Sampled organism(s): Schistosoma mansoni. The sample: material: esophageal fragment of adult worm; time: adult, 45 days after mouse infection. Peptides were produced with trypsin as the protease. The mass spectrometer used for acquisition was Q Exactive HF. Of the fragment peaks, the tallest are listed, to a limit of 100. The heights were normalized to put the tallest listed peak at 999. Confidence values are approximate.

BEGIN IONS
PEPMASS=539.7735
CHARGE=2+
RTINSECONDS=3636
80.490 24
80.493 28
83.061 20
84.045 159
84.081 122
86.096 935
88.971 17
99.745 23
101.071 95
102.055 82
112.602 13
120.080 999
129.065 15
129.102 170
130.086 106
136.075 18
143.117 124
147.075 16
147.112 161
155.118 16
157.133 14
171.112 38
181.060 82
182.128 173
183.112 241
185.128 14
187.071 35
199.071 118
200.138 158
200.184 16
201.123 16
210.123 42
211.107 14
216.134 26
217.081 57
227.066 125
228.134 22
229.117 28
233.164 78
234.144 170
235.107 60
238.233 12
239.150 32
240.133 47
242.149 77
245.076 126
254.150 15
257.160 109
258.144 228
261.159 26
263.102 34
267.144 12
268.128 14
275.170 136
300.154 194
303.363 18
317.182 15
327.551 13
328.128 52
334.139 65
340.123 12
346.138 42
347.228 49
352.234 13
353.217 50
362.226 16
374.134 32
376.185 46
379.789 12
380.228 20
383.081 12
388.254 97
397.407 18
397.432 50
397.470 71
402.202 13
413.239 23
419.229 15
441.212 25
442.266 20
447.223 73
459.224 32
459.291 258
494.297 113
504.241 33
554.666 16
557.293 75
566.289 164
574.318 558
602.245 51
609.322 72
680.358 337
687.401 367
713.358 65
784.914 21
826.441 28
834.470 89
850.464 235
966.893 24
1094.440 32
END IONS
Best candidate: EDFLDALQK, high
Mods: none
Chemical formula: C48H75N11O17
Mass error: -1.7 ppm
Share of listed intensity explained: 64%
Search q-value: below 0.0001
Observed mass: 1077.532 Da
Matched peaks: 84.045 [immonium E-H2O]; 84.081 [immonium K-NH3]; 86.096 [immonium L/I]; 101.071 [immonium Q]; 102.055 [a1]; 120.080 [immonium F]; 129.102 [y1-H2O]; 130.086 [y1-NH3]; 147.112 [y1]; 157.133 [int AL-CO]; 185.128 [int AL]; 187.071 [int DA]; 201.123 [int LD-CO]; 217.081 [a2]; 227.066 [b2-H2O]; 229.117 [int LD]; 233.164 [int FL-CO]; 235.107 [int DF-CO]; 242.149 [int LQ]; 245.076 [b2]; 257.160 [y2-H2O]; 258.144 [y2-NH3]; 261.159 [int FL]; 263.102 [int DF]; 275.170 [y2]; 300.154 [int LDA]; 374.134 [b3-H2O]; 376.185 [int DFL]; 388.254 [y3]; 413.239 [int LDAL]; 442.266 [y4-NH3]; 447.223 [int FLDA]; 459.291 [y4]; 557.293 [y5-NH3]; 574.318 [y5]; 602.245 [b5-H2O]; 687.401 [y6]; 834.470 [y7]
Further peaks fit a co-eluting peptide: QVGLADFLSK (2+, m/z 539.30): 228.134 [b2]; 234.144 [y2]; 347.228 [y3]; 494.297 [y4]; 609.322 [y5]; 680.358 [y6]; 850.464 [y8]